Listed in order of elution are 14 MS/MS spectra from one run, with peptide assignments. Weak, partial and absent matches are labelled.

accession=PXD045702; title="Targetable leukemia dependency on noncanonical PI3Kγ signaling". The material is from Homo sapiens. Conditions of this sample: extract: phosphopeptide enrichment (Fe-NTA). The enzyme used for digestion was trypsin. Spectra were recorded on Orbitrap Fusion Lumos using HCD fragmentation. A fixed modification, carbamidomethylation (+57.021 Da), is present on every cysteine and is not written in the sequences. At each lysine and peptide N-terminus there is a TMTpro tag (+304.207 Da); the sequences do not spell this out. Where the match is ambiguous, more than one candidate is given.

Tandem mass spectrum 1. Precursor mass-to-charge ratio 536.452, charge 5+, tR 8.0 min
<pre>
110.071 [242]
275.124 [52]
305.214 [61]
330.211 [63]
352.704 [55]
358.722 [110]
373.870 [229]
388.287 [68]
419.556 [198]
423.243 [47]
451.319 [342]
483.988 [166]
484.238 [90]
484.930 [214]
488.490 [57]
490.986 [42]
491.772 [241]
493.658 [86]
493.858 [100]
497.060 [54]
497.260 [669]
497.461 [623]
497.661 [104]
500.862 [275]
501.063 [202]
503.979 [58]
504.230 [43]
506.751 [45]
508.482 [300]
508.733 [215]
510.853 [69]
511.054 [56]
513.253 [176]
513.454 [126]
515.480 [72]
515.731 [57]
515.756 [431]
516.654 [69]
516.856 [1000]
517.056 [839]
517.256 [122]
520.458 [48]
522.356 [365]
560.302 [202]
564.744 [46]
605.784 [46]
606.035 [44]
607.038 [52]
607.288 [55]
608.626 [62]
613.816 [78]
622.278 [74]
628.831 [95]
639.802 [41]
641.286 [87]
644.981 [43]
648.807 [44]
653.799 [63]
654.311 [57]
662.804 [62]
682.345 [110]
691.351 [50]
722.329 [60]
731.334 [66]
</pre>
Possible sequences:
- SS[+79.9663]SRPCS[+79.9663]PVHHHEGHAK [35%]
- SSS[+79.9663]RPCS[+79.9663]PVHHHEGHAK [35%]
- S[+79.9663]SSRPCS[+79.9663]PVHHHEGHAK [25%]
Localization is not certain.
Neutral mass: 2677.224 Da
Fragment ions (top candidate): [(451.319, "y1"), (522.356, "y2"), (330.211, "y3^2"), (358.722, "y4^2"), (423.243, "y5^2"), (491.772, "y6^2"), (560.302, "y7^2"), (373.870, "y7^3"), (628.831, "y8^2"), (419.556, "y8^3"), (484.930, "y10^3"), (352.704, "b4-98^2"), (564.744, "b7-98^2"), (662.804, "b9-98^2"), (731.334, "b10-98^2"), (516.856, "p-98^5"), (110.071, "H immonium"), (305.214, "cleaved tag"), (517.056, "p-98^5 isotope"), (517.256, "p-98^5 2nd isotope")]

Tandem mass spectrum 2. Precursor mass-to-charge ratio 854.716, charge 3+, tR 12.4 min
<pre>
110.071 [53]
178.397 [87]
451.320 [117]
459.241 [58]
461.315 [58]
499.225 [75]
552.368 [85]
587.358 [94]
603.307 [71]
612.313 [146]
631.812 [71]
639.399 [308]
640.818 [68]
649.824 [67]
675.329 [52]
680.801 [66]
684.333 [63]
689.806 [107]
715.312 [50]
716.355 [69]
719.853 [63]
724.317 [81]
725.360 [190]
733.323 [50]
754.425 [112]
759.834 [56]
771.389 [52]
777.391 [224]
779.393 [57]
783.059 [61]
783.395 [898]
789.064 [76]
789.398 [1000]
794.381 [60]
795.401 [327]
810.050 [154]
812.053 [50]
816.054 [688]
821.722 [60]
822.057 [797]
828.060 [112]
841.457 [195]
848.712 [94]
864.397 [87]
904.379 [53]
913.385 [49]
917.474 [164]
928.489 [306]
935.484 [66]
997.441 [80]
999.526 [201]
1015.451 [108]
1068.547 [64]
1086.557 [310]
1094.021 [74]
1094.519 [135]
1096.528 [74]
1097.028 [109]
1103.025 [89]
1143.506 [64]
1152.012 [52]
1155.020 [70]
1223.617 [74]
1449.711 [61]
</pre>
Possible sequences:
- RGS[+79.9663]SSSS[+79.9663]PEHSASSDSTK [35%]
- RGSSS[+79.9663]SS[+79.9663]PEHSASSDSTK [15%]
- RGSS[+79.9663]SSS[+79.9663]PEHSASSDSTK [15%]
- RGSSSS[+79.9663]S[+79.9663]PEHSASSDSTK [10%]
Localization is not certain.
Neutral mass: 2561.126 Da
Fragment ions (top candidate): [(451.320, "y1"), (552.368, "y2"), (639.399, "y3"), (754.425, "y4"), (841.457, "y5"), (928.489, "y6"), (999.526, "y7"), (1086.557, "y8"), (1223.617, "y9"), (612.313, "y9^2"), (1449.711, "y11"), (725.360, "y11^2"), (461.315, "b1"), (1068.547, "y8-18"), (603.307, "y9-18^2"), (716.355, "y11-18^2"), (587.358, "b3-98"), (1015.451, "b7-98"), (689.806, "b10-98^2"), (733.323, "b11-98^2"), (913.385, "b15-98^2"), (822.057, "p-98^3"), (848.712, "p-18^3"), (110.071, "H immonium")]

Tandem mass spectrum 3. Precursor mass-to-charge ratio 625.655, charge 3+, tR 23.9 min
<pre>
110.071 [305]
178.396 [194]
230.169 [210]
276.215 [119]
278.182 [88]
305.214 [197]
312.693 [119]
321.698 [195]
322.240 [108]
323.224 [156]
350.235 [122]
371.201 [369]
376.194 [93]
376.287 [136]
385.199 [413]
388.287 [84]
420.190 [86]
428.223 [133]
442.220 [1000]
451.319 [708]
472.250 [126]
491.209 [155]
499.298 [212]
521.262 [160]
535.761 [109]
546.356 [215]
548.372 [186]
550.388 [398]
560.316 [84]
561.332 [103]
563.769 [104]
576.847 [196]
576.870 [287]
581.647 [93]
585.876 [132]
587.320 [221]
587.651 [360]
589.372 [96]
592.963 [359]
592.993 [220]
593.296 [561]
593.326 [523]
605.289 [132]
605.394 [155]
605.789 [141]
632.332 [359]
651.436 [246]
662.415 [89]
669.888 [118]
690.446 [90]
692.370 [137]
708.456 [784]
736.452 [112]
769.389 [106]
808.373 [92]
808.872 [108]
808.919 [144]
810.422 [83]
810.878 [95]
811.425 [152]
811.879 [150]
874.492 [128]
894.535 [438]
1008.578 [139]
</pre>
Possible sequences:
- GGSGS[+79.9663]HNWGTVK [75%]
- GGS[+79.9663]GSHNWGTVK [25%]
Localization is not certain.
Neutral mass: 1873.943 Da
Fragment ions (top candidate): [(451.319, "y1"), (550.388, "y2"), (651.436, "y3"), (708.456, "y4"), (894.535, "y5"), (1008.578, "y6"), (491.209, "b7^2"), (690.446, "y4-18"), (632.332, "b5-98"), (769.389, "b6-98"), (385.199, "b6-98^2"), (442.220, "b7-98^2"), (563.769, "b9-98^2"), (592.993, "p-98^3"), (110.071, "H immonium"), (305.214, "cleaved tag")]

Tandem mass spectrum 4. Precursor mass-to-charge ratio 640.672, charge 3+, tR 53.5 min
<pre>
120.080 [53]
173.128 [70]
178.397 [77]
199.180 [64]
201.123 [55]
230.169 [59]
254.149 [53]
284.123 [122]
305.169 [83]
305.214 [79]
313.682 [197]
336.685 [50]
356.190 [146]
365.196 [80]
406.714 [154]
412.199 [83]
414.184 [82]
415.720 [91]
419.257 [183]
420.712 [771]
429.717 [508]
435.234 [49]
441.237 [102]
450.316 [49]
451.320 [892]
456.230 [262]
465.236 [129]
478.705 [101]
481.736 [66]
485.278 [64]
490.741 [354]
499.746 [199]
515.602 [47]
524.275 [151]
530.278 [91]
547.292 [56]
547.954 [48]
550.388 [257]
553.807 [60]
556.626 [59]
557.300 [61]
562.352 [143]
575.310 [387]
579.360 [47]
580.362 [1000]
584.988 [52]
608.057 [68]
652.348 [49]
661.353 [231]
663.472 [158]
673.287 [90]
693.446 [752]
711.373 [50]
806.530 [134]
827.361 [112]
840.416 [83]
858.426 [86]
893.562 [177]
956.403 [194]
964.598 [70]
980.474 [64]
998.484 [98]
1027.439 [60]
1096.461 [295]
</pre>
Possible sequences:
- NSS[+79.9663]PGEASLLEK [70%]
- NS[+79.9663]SPGEASLLEK [30%]
Localization is not certain.
Neutral mass: 1918.994 Da
Fragment ions (top candidate): [(451.320, "y1"), (580.362, "y2"), (693.446, "y3"), (806.530, "y4"), (893.562, "y5"), (964.598, "y6"), (419.257, "b1"), (673.287, "b3"), (827.361, "b5"), (956.403, "b6"), (1027.439, "b7"), (562.352, "y2-18"), (575.310, "b3-98"), (858.426, "b6-98"), (1096.461, "b8-18"), (173.128, "internal-SL-28"), (201.123, "internal-SL"), (284.123, "internal-PGE"), (305.214, "cleaved tag")]

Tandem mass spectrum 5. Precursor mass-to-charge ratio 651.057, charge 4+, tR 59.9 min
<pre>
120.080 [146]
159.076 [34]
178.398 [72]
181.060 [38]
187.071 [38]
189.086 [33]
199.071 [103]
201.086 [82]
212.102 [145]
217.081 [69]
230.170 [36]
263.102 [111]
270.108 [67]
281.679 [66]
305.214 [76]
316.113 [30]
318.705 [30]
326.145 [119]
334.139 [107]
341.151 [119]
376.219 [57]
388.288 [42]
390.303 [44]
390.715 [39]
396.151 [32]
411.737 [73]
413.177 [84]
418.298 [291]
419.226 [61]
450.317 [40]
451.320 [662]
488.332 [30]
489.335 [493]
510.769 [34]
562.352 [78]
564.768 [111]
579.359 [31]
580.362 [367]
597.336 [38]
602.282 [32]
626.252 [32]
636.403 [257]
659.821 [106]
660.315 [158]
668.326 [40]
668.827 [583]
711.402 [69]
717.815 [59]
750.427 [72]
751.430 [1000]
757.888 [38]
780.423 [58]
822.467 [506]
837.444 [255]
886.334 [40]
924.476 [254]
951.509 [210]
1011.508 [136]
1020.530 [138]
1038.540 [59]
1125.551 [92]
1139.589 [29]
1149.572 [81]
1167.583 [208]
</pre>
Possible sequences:
- IAFDAESEPNNSSGS[+79.9663]MEK [99%]
Neutral mass: 2600.199 Da
Stretches of unproven order: P9-S15
Fragment ions: [(451.320, "y1"), (580.362, "y2"), (711.402, "y3"), (717.815, "y10^2"), (418.298, "b1"), (489.335, "b2"), (636.403, "b3"), (751.430, "b4"), (822.467, "b5"), (951.509, "b6"), (1038.540, "b7"), (1167.583, "b8"), (562.352, "y2-18"), (281.679, "y2-18^2"), (780.423, "y4-98"), (390.715, "y4-98^2"), (837.444, "y5-98"), (419.226, "y5-98^2"), (924.476, "y6-98"), (1011.508, "y7-98"), (1125.551, "y8-98"), (668.827, "y10-98^2"), (1020.530, "b7-18"), (1149.572, "b8-18"), (390.303, "a1"), (1139.589, "a8"), (159.076, "internal-DA-28"), (187.071, "internal-DA"), (189.086, "internal-ES-28"), (199.071, "internal-ES-18"), (201.086, "internal-AE"), (212.102, "internal-PN"), (217.081, "internal-ES"), (263.102, "internal-FD"), (316.113, "internal-DAE"), (326.145, "internal-PNN"), (334.139, "internal-AFD"), (413.177, "internal-PNNS"), (120.080, "F immonium"), (305.214, "cleaved tag")]

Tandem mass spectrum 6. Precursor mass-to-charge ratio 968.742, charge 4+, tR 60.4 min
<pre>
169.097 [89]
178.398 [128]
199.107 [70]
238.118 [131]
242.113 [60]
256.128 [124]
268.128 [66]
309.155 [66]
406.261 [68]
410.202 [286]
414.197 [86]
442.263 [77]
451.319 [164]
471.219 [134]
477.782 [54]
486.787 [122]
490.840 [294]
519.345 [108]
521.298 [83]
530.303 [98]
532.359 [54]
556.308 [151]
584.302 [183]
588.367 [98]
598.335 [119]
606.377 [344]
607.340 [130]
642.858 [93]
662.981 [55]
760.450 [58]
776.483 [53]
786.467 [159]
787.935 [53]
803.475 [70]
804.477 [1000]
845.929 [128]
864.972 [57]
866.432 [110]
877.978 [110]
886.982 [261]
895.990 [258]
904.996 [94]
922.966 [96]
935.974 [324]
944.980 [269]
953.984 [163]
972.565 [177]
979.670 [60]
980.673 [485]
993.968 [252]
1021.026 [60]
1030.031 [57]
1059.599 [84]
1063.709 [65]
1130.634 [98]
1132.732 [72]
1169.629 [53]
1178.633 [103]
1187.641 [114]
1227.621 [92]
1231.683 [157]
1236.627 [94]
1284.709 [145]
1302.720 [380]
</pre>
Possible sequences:
- TLSPTPASATAPTSQGIPTSDEES[+79.9663]T[+79.9663]PKK [50%]
- TLSPTPASATAPTSQGIPTS[+79.9663]DEEST[+79.9663]PKK [45%]
Localization is not certain.
Neutral mass: 3870.939 Da
Fragment ions (top candidate): [(451.319, "y1"), (980.673, "y3"), (490.840, "y3^2"), (993.968, "y11^2"), (662.981, "y11^3"), (406.261, "b1"), (519.345, "b2"), (606.377, "b3"), (804.477, "b5"), (972.565, "b7"), (1059.599, "b8"), (1130.634, "b9"), (1231.683, "b10"), (1302.720, "b11"), (1063.709, "y4-98"), (532.359, "y4-98^2"), (845.929, "y9-98^2"), (944.980, "y11-98^2"), (1030.031, "y13-98^2"), (1236.627, "y17-98^2"), (588.367, "b3-18"), (786.467, "b5-18"), (1284.709, "b11-18"), (776.483, "a5"), (169.097, "internal-PA"), (199.107, "internal-PT"), (238.118, "internal-PAS-18"), (256.128, "internal-PAS"), (414.197, "internal-PTSQ"), (471.219, "internal-PTSQG"), (584.302, "internal-PTSQGI")]

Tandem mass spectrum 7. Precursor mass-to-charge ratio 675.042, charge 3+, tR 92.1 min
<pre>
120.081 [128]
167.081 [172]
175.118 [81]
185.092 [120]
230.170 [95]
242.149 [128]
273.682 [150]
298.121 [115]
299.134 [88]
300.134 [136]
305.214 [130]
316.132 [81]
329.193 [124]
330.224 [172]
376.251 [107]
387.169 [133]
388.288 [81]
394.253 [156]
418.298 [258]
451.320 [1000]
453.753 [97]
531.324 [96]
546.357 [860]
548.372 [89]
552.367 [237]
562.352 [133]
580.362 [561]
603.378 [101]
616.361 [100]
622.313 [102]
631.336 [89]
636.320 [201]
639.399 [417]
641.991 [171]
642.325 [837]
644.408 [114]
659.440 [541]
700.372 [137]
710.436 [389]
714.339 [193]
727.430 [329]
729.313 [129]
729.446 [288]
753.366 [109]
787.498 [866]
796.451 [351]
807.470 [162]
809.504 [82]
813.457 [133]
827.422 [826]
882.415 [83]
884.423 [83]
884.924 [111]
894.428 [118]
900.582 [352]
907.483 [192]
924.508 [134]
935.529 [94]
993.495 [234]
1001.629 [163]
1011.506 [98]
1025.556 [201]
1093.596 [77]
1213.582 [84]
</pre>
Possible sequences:
- IQIQLTQS[+79.9663]FEK [99%]
Neutral mass: 2022.104 Da
Stretches of unproven order: none
Fragment ions: [(451.320, "y1"), (580.362, "y2"), (727.430, "y3"), (894.428, "y4"), (418.298, "b1"), (546.357, "b2"), (659.440, "b3"), (787.498, "b4"), (900.582, "b5"), (1001.629, "b6"), (562.352, "y2-18"), (796.451, "y4-98"), (924.508, "y5-98"), (1025.556, "y6-98"), (242.149, "internal-QI"), (120.081, "F immonium"), (305.214, "cleaved tag")]

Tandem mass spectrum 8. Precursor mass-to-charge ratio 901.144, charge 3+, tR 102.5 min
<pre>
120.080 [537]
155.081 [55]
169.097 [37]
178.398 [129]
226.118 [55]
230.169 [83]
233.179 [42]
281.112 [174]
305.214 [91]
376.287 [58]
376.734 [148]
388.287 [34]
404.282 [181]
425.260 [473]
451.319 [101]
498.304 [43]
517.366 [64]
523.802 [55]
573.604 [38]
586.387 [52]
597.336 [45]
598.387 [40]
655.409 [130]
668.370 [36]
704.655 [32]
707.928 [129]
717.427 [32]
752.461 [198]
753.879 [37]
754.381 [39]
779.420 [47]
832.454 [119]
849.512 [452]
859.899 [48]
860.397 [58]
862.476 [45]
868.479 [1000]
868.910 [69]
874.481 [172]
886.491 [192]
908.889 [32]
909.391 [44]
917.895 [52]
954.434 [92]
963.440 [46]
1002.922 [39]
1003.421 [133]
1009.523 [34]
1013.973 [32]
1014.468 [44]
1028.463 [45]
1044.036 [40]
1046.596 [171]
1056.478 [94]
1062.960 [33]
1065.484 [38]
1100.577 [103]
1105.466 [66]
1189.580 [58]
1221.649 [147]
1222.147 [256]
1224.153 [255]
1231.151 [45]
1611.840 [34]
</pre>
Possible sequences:
- VLS[+79.9663]MDGAGGDVLRPPLAGCK [90%]
Neutral mass: 2700.410 Da
Stretches of unproven order: M4-D5, G6-D10, V11-R13, P14-A17, G18-C19
Fragment ions: [(451.319, "y1"), (668.370, "y3"), (1046.596, "y7"), (523.802, "y7^2"), (707.928, "y10^2"), (886.491, "y15^2"), (1009.523, "y17^2"), (404.282, "b1"), (517.366, "b2"), (1044.036, "y18-98^2"), (1100.577, "y19-98^2"), (586.387, "b3-98"), (717.427, "b4-98"), (832.454, "b5-98"), (1189.580, "b10-98"), (779.420, "b13-98^2"), (376.287, "a1"), (868.479, "p-98^3"), (305.214, "cleaved tag")]

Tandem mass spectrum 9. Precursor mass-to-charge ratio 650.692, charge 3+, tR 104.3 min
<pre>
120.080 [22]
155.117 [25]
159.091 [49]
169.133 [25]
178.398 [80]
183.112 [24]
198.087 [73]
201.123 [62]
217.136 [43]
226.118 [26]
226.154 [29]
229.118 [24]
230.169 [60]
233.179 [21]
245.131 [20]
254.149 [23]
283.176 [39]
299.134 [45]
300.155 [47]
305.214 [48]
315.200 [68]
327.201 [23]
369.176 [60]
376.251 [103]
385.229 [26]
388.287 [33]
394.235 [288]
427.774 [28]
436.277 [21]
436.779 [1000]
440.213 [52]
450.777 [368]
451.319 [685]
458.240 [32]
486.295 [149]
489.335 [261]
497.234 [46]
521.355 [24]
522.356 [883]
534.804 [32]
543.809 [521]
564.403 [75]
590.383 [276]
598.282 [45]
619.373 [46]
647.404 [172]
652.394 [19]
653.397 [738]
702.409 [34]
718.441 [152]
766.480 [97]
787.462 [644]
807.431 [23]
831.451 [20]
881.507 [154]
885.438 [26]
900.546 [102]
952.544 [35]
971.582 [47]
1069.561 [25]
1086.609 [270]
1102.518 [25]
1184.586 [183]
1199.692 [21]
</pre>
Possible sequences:
- AITGAS[+79.9663]LADIMAK [99%]
Neutral mass: 1949.054 Da
Stretches of unproven order: none
Fragment ions: [(451.319, "y1"), (522.356, "y2"), (653.397, "y3"), (327.201, "y3^2"), (766.480, "y4"), (881.507, "y5"), (952.544, "y6"), (376.251, "b1"), (489.335, "b2"), (590.383, "b3"), (647.404, "b4"), (718.441, "b5"), (885.438, "b6"), (1069.561, "b8"), (1184.586, "b9"), (787.462, "b6-98"), (900.546, "b7-98"), (971.582, "b8-98"), (1086.609, "b9-98"), (1199.692, "b10-98"), (201.123, "internal-DI-28"), (217.136, "internal-IM-28"), (229.118, "internal-DI"), (245.131, "internal-IM"), (300.155, "internal-LAD"), (305.214, "cleaved tag")]

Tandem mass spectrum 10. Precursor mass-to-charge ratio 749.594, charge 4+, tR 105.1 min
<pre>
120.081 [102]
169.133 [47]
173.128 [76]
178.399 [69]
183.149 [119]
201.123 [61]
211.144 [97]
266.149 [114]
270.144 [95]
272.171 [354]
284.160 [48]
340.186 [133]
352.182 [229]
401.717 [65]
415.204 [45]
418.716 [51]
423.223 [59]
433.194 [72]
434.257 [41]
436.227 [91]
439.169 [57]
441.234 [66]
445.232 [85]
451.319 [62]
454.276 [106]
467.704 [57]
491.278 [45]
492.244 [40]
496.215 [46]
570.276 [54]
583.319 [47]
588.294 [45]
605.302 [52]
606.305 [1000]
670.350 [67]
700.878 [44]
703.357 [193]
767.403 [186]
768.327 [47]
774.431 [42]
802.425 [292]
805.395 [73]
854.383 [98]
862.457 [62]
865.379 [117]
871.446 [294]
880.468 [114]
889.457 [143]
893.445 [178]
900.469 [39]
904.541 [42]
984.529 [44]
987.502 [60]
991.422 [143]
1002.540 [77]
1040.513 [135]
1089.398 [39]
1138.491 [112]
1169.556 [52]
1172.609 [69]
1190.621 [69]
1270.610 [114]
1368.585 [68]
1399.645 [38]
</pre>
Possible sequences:
- EGDPVSLSTPLETEFGS[+79.9663]PSELS[+79.9663]PR [99%]
Neutral mass: 2994.347 Da
Stretches of unproven order: S8-T9, P10-F15, G16-S17, S19-L21, P23-R24
Fragment ions: [(272.171, "y2"), (439.169, "y3"), (768.327, "y6"), (865.379, "y7"), (433.194, "y7^2"), (1089.398, "y9"), (434.257, "b1"), (491.278, "b2"), (606.305, "b3"), (703.357, "b4"), (802.425, "b5"), (889.457, "b6"), (1002.540, "b7"), (1190.621, "b9"), (454.276, "y4-98"), (583.319, "y5-98"), (670.350, "y6-98"), (767.403, "y7-98"), (467.704, "y8-98^2"), (991.422, "y9-98"), (496.215, "y9-98^2"), (1138.491, "y10-98"), (1368.585, "y12-98"), (854.383, "y15-98^2"), (588.294, "b3-18"), (871.446, "b6-18"), (984.529, "b7-18"), (1172.609, "b9-18"), (774.431, "a5"), (173.128, "internal-SL-28"), (183.149, "internal-PL-28"), (201.123, "internal-SL"), (211.144, "internal-PL"), (266.149, "internal-PVS-18"), (284.160, "internal-PVS"), (340.186, "internal-PLE"), (441.234, "internal-TPLE"), (570.276, "internal-PLETE"), (120.081, "F immonium")]

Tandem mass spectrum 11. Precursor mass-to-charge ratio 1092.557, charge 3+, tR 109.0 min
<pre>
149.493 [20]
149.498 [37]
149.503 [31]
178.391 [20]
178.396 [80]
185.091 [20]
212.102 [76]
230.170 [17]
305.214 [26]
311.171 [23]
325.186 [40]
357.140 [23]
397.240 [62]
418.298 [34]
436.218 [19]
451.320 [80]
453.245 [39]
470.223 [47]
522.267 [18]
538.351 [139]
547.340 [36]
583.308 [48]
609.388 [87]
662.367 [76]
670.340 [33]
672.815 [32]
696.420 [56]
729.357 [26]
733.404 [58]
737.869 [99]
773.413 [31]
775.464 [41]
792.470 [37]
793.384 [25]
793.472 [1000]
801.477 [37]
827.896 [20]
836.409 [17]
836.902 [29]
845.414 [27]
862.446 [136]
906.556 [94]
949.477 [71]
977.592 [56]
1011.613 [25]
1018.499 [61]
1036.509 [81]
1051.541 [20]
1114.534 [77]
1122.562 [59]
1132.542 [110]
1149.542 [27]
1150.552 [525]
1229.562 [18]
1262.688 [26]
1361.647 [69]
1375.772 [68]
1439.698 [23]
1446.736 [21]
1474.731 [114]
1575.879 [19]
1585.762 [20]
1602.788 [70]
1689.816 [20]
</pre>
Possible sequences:
- LEDAESSNPNLQSLLS[+79.9663]TDALPSASK [70%]
- LEDAESSNPNLQSLLST[+79.9663]DALPSASK [25%]
Localization is not certain.
Neutral mass: 3274.649 Da
Fragment ions (top candidate): [(451.320, "y1"), (538.351, "y2"), (609.388, "y3"), (696.420, "y4"), (793.472, "y5"), (397.240, "y5^2"), (906.556, "y6"), (977.592, "y7"), (418.298, "b1"), (547.340, "b2"), (662.367, "b3"), (733.404, "b4"), (862.446, "b5"), (949.477, "b6"), (1036.509, "b7"), (1150.552, "b8"), (1361.647, "b10"), (1474.731, "b11"), (1602.788, "b12"), (1689.816, "b13"), (775.464, "y5-18"), (1262.688, "y10-98"), (1375.772, "y11-98"), (1575.879, "y13-98"), (1018.499, "b7-18"), (1132.542, "b8-18"), (1585.762, "b12-17"), (1122.562, "a8"), (1446.736, "a11"), (185.091, "internal-PS"), (212.102, "internal-NP"), (325.186, "internal-PNL"), (453.245, "internal-PNLQ"), (305.214, "cleaved tag")]

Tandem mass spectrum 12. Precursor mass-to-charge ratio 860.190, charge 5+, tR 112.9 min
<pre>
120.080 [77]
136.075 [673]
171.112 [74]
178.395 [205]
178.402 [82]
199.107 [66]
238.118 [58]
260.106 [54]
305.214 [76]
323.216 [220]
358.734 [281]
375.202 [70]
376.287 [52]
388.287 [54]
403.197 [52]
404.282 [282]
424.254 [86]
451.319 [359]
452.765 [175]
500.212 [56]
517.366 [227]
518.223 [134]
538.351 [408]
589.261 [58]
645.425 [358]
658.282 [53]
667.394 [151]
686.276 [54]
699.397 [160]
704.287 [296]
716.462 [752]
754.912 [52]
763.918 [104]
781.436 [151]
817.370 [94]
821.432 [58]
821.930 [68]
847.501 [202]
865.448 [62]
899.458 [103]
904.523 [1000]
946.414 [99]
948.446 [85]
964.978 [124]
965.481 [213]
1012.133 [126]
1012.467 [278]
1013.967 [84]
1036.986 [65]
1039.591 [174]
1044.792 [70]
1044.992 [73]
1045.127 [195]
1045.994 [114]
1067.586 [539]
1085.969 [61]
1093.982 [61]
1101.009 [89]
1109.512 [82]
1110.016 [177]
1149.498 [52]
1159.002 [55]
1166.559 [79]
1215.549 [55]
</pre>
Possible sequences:
- VLQAMGYPTGFDADIECMSS[+79.9663]DEKS[+79.9663]DNESK [55%]
- VLQAMGYPTGFDADIECMS[+79.9663]SDEKS[+79.9663]DNESK [40%]
Localization is not certain.
Neutral mass: 4295.914 Da
Fragment ions (top candidate): [(451.319, "y1"), (538.351, "y2"), (667.394, "y3"), (781.436, "y4"), (404.282, "b1"), (517.366, "b2"), (645.425, "b3"), (716.462, "b4"), (847.501, "b5"), (904.523, "b6"), (1067.586, "b7"), (965.481, "y6-98"), (699.397, "y7-98^2"), (763.918, "y8-98^2"), (821.432, "y9-98^2"), (948.446, "y11-98^2"), (1013.967, "y12-98^2"), (1093.982, "y13-98^2"), (376.287, "a1"), (1039.591, "a7"), (171.112, "internal-PT-28"), (199.107, "internal-PT"), (260.106, "internal-AMG"), (403.197, "internal-PTGF"), (518.223, "internal-PTGFD"), (589.261, "internal-PTGFDA"), (120.080, "F immonium"), (136.075, "Y immonium"), (305.214, "cleaved tag"), (821.930, "y9-98^2 isotope")]

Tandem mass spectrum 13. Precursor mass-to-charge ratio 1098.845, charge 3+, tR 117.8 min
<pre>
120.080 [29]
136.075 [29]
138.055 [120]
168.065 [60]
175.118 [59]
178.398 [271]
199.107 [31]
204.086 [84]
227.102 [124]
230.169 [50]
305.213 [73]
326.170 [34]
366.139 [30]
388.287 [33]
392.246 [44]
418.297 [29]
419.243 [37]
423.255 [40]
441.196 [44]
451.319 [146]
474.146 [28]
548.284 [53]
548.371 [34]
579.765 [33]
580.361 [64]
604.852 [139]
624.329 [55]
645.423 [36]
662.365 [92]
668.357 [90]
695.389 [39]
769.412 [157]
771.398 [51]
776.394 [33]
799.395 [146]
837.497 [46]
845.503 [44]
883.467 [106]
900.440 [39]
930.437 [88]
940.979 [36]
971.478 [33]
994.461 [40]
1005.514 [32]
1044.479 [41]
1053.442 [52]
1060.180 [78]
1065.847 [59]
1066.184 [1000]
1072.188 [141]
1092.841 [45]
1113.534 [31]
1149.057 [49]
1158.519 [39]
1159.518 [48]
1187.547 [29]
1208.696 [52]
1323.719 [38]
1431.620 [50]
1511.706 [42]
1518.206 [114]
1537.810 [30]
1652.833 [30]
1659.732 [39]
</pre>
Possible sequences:
- SYS[+79.9663]FEASEEDLDVDDKVEELMR [98%]
Neutral mass: 3293.513 Da
Stretches of unproven order: Y2-E5, S7-E9, V13-D14, V17-E18, L20-M21
Fragment ions: [(175.118, "y1"), (419.243, "y3"), (548.284, "y4"), (776.394, "y6"), (1208.696, "y7"), (604.852, "y7^2"), (1323.719, "y8"), (662.365, "y8^2"), (1537.810, "y10"), (769.412, "y10^2"), (1652.833, "y11"), (883.467, "y12^2"), (940.979, "y13^2"), (1113.534, "y16^2"), (1149.057, "y17^2"), (392.246, "b1"), (624.329, "b3-98"), (771.398, "b4-98"), (900.440, "b5-98"), (971.478, "b6-98"), (1187.547, "b8-98"), (1431.620, "b10-98"), (1659.732, "b12-98"), (1511.706, "b21-98^2"), (1066.184, "p-98^3"), (1092.841, "p-18^3"), (120.080, "F immonium"), (136.075, "Y immonium"), (305.213, "cleaved tag")]

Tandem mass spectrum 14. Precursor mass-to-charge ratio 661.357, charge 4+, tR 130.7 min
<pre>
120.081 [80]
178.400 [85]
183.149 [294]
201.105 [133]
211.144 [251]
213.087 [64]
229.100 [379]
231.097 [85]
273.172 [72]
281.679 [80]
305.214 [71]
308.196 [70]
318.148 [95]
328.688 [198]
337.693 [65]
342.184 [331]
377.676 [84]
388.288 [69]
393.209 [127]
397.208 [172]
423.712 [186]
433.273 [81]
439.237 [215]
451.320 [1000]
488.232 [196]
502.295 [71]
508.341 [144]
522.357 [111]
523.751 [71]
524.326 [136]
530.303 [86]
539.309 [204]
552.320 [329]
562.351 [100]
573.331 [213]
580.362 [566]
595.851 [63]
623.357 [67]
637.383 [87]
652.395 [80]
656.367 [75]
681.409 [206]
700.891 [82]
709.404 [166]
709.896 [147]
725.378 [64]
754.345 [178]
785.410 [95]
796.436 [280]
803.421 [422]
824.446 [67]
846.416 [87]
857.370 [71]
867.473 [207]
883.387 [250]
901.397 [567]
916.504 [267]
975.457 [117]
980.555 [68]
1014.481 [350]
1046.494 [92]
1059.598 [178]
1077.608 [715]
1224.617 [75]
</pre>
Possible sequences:
- QS[+79.9663]ATEIPLPMLPLADTEK [99%]
Neutral mass: 2641.399 Da
Stretches of unproven order: S2-E5, P7-L8, P9-M10
Fragment ions: [(451.320, "y1"), (580.362, "y2"), (681.409, "y3"), (796.436, "y4"), (867.473, "y5"), (980.555, "y6"), (1077.608, "y7"), (539.309, "y7^2"), (595.851, "y8^2"), (709.896, "y10^2"), (433.273, "b1"), (901.397, "b5"), (1014.481, "b6"), (1224.617, "b8"), (562.351, "y2-18"), (281.679, "y2-18^2"), (1059.598, "y7-18"), (530.303, "y7-18^2"), (700.891, "y10-18^2"), (502.295, "b2-98"), (573.331, "b3-98"), (754.345, "b4-18"), (803.421, "b5-98"), (883.387, "b5-18"), (916.504, "b6-98"), (183.149, "internal-IP-28"), (201.105, "internal-PM-28"), (211.144, "internal-IP"), (213.087, "internal-TE-18"), (229.100, "internal-PM"), (231.097, "internal-TE"), (308.196, "internal-PLP"), (342.184, "internal-LPM"), (397.208, "internal-PLAD"), (439.237, "internal-PLPM"), (552.320, "internal-PLPML"), (623.357, "internal-PMLPLA"), (305.214, "cleaved tag")]